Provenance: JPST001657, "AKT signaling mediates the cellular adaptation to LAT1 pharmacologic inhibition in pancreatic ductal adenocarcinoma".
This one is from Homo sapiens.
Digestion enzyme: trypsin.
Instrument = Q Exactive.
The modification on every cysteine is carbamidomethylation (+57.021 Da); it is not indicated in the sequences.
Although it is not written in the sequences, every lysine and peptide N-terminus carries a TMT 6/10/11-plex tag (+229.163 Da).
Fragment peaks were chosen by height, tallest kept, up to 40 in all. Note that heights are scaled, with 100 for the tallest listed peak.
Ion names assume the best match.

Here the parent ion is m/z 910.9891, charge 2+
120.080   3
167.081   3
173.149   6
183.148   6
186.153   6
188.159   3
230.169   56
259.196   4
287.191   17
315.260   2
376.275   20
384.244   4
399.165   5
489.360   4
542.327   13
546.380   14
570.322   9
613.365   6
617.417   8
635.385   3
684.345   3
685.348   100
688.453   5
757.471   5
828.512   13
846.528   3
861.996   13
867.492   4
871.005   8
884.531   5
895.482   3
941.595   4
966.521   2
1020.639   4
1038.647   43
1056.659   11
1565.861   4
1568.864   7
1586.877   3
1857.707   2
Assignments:
376.275,y1
489.360,y2
546.380,y3
617.417,y4
688.453,y5
287.191,b1
384.244,b2
570.322,b3
685.348,b4
895.482,b6
966.521,b7
757.471,y6-H3PO4
828.512,y7-H3PO4
941.595,y8-H3PO4
1038.647,y9-H3PO4
259.196,a1
542.327,a3
867.492,a6
861.996,p-H3PO4++
399.165,internal-PWD
230.169,tag ion
Top hit: GPWDPLAS[+79.9663]AAGLK
Confidence: 0.99
Modified residues: phosphorylation on S8 | Elemental formula: C75[13C]8H132N17[15N]2O24P | Calculated mass: 1819.9639 Da | Mass error: -0.2 ppm | Bonds covered: 11 of 12 | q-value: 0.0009 | From protein: DnaJ homolog subfamily B member 6 (DNAJB6, O75190) | Residues: 290-302 | Order not shown by the fragments: P5-L6